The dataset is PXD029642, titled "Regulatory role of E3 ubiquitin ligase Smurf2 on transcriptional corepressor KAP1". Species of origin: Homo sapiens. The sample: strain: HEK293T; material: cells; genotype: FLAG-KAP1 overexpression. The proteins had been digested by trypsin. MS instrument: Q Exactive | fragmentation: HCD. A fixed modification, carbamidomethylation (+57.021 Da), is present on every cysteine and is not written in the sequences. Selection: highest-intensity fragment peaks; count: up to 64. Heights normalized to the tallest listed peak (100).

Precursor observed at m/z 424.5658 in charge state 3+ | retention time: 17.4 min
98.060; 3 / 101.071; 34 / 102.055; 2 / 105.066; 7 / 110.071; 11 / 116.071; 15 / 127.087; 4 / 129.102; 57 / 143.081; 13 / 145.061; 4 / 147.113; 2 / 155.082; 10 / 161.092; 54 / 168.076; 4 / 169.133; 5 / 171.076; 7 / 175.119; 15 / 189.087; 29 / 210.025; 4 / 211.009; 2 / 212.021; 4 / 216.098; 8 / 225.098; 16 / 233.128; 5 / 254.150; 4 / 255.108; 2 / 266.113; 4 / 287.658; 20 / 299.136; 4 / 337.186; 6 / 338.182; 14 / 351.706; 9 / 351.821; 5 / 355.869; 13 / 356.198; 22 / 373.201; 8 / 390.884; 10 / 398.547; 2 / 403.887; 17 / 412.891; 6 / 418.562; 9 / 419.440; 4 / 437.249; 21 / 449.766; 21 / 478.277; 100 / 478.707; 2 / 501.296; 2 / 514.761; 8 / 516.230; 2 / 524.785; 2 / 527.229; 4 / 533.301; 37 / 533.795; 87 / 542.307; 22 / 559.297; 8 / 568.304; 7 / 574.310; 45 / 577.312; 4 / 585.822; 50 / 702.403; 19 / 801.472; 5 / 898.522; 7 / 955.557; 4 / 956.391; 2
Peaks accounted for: Imm-Q = 101.071; Imm-H = 110.071; GP-CO internal = 127.087; GP internal = 155.082; a2 = 161.092; b2-H2O = 171.076; y1 = 175.119; b2 = 189.087; SQ internal = 216.098; GPV internal = 254.150; y4^2 = 287.658; b3-H2O = 299.136; y2 = 338.182; y5^2 = 351.706; y10^3 = 390.884; precursor-H2O^3 = 418.562; y3 = 437.249; y7^2 = 449.766; y8^2 = 478.277; y9-NH3^2 = 533.795; y9^2 = 542.307; y4 = 574.310; y10-NH3^2 = 577.312; y10^2 = 585.822; y5 = 702.403; y6 = 801.472; y7 = 898.522
Best hit: TSQGPVKHVYR [almost certain, 99%]
Chemical formula: C56H90N18O16 | Calculated mass: 1270.6782 Da | Error: -2.1 ppm | Explained intensity: 67% | Bond coverage: 10 of 10 | Protein match: BTB/POZ domain-containing protein KCTD2 (KCTD2, Q14681) | Position in protein: 178-188 | Organism: Homo sapiens | Residues whose order the peaks leave open: none